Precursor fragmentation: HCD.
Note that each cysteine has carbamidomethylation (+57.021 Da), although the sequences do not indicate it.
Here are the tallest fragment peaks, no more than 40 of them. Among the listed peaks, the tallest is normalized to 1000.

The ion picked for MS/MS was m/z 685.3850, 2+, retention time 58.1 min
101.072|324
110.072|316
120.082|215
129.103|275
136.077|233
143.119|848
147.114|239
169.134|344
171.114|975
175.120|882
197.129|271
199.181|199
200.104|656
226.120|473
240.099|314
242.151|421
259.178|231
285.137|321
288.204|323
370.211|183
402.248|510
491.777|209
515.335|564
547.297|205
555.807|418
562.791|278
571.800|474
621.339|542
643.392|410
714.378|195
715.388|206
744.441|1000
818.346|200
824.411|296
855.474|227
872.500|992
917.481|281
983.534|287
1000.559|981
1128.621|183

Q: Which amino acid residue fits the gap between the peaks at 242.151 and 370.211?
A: That is a gap of 128.060, so it matches glutamine (Q) (residue mass 128.059).

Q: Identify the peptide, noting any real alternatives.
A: GLAQQQTQLNLR
Probability: 99%

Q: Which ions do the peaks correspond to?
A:
imm. Q	101.072
a2	143.119
b2	171.114
y1	175.120
internal AQ	200.104
b3	242.151
y2	288.204
b4	370.211
y3	402.248
y8-H2O++	491.777
y4	515.335
y9-H2O++	555.807
y5	643.392
y6	744.441
y7-NH3	855.474
y7	872.500
y8-NH3	983.534
y8	1000.559
y9	1128.621